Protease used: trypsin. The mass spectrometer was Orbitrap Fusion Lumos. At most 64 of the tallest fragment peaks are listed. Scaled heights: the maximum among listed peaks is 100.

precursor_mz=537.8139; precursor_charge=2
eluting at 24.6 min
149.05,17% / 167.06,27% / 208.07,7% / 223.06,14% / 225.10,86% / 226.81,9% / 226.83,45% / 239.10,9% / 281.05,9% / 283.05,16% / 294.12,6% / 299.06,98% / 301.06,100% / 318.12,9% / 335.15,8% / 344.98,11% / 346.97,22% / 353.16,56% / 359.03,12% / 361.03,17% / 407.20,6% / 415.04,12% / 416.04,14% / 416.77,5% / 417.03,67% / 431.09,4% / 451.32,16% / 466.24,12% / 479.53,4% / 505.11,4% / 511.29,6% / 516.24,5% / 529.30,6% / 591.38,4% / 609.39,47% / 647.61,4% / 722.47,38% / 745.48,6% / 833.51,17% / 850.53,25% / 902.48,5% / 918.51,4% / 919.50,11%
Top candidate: SHQLASK[TMTpro]
Estimated confidence: fairly high
Could also be: n/a
Mods: a TMTpro tag on K7; Formula: C40[13C]7H80N12[15N]2O14; Error: -2.0 ppm; Bond coverage: 4 of 6; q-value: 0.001
Fragment annotation:
mz,ion
225.10,b2+
335.15,b3-H2O+
353.16,b3+
416.77,y5-H2O++
451.32,y1+
466.24,b4+
529.30,parent-NH3++
591.38,y3-H2O+
609.39,y3+
722.47,y4+
833.51,y5-NH3+
850.53,y5+